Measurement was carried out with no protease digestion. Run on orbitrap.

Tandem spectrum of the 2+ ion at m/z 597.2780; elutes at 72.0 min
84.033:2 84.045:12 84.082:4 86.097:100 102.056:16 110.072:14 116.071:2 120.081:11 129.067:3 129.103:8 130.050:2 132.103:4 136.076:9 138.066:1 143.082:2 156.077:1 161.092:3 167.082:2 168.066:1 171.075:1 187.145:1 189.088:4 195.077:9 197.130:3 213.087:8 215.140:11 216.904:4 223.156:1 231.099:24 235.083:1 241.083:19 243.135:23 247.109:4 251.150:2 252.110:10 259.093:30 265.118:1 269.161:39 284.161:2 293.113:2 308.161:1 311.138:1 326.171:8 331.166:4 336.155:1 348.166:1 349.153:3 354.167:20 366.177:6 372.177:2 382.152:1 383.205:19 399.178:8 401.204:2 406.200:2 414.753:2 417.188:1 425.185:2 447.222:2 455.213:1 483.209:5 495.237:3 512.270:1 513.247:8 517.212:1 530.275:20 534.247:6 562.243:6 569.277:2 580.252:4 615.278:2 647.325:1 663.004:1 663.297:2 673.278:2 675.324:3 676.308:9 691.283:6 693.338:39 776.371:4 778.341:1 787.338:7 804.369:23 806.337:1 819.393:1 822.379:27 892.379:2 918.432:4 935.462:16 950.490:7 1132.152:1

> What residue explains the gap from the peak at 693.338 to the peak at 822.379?
A gap of 129.041 fits glutamate (E), residue mass 129.043.

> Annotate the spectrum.
mz,ion
132.103,y1
269.161,y2
383.205,y3
530.275,y4
693.338,y5
822.379,y6
935.462,y7
259.093,b2
372.177,b3
251.150,y2-H2O
366.177,y3-NH3
513.247,y4-NH3
676.308,y5-NH3
804.369,y6-H2O
918.432,y7-NH3
241.083,b2-H2O
354.167,b3-H2O
483.209,b4-H2O
102.056,a1
231.099,a2
215.140,EL-CO internal
243.135,EL internal
252.110,NH internal
265.118,EY-CO internal
293.113,EY internal
311.138,YF internal
399.178,FNH internal
406.200,LEY internal
425.185,YFN internal
562.243,YFNH internal
84.045,imm. E-H2O
86.097,imm. L/I
110.072,imm. H
120.081,imm. F
136.076,imm. Y

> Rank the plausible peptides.
EELEYFNHI - 0.99

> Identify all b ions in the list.
b2 and b3.